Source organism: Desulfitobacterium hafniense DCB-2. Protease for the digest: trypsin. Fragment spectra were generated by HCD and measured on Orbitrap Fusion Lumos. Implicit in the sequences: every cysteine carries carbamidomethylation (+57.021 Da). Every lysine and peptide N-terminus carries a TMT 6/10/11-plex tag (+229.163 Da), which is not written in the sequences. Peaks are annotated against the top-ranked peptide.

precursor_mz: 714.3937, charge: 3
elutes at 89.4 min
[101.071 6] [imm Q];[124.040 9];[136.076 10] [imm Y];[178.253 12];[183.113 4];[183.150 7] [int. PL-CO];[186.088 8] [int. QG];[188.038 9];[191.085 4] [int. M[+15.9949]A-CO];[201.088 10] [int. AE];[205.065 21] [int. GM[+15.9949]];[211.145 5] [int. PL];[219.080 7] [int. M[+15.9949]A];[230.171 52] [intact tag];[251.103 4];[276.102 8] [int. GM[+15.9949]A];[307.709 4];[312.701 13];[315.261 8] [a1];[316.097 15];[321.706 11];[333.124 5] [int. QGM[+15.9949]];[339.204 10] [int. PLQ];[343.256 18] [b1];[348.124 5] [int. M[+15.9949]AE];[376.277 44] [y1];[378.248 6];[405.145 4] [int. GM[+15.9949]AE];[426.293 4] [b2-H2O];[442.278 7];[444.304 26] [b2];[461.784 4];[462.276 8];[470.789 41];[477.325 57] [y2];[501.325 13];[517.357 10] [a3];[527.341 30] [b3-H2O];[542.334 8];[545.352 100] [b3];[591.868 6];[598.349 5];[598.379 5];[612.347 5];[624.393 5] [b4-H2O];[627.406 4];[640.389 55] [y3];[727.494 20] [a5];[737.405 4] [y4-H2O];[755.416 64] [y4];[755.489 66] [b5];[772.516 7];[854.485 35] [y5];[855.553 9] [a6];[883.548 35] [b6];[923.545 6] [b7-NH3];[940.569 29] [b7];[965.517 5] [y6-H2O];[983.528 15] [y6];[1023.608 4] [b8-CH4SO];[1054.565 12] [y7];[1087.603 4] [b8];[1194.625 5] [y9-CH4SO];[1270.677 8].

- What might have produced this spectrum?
  LTTPLQGM[+15.9949]AEVDYTK
Assignment confidence: 99%
Could also be: none